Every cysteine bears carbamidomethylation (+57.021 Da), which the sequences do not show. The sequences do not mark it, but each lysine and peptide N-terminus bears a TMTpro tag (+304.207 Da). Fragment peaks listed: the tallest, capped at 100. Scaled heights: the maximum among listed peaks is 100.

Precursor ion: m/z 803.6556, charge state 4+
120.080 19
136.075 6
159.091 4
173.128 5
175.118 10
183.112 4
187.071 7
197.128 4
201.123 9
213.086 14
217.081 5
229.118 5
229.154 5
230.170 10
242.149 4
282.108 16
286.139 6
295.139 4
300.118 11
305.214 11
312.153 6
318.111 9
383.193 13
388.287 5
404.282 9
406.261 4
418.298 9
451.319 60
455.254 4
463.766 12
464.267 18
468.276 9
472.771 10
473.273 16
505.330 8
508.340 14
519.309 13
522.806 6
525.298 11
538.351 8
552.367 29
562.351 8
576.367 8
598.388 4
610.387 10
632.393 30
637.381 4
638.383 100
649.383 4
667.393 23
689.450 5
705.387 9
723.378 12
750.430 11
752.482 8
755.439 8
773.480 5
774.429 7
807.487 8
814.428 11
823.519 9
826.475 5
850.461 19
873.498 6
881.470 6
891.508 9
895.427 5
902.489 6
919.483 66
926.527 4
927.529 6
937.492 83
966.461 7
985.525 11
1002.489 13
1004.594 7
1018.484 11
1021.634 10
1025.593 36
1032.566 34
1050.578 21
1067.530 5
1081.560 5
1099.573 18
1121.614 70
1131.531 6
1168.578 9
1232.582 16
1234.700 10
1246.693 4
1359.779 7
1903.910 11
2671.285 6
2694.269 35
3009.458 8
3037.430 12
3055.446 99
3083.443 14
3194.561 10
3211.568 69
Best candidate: YGLPDSLAILSEMGEVTEGMM[Oxidation]DTK - 0.95
Calculated monoisotopic mass: 3210.5995 Da; Mass error: -1.9 ppm; Matched intensity: 50%; Bond coverage: 15 of 23; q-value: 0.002; Observed mass: 3210.593 Da; Residues whose order the peaks leave open: P4-D5, L10-V16, G19-M20
Interpreted peaks:
* 136.08 = imm(Y)
* 173.13 = int SL-CO
* 183.11 = int SL-H2O
* 187.07 = int GE
* 201.12 = int SL
* 213.09 = int PD
* 217.08 = int SE
* 229.12 = int EV
* 282.11 = int PDS-H2O
* 286.14 = int GEV
* 300.12 = int PDS
* 305.21 = cleaved tag
* 318.11 = int EMG
* 383.19 = int GLPD
* 451.32 = y1
* 468.28 = b1
* 525.30 = b2
* 552.37 = y2
* 610.39 = a3
* 638.38 = b3
* 649.38 = y3-H2O
* 667.39 = y3
* 750.43 = y4-CH4SO
* 814.43 = y4
* 850.46 = b5
* 881.47 = y5-CH4SO
* 919.48 = b6-H2O
* 937.49 = b6
* 1002.49 = y6
* 1032.57 = b7-H2O
* 1050.58 = b7
* 1067.53 = y7-CH4SO
* 1121.61 = b8
* 1131.53 = y7
* 1168.58 = y8-CH4SO
* 1232.58 = y8
* 1234.70 = b9
Probable co-eluting peptide: SALLDSIQNLQVALTSK, charge 3, m/z 803.81; its peaks: y2 538.35, b3 576.37, b4 689.45, y4 752.48, y5 823.52, b6 891.51, b7 1004.59, b9 1246.69, b10 1359.78

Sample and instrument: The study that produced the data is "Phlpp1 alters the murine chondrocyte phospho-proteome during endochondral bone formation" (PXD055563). The sample was taken from Mus musculus. Recorded for this sample: material: chondrocytes; extract: total protein (unenriched); fraction: 04. Proteolysis: trypsin. Instrument for these spectra: Orbitrap Fusion Lumos.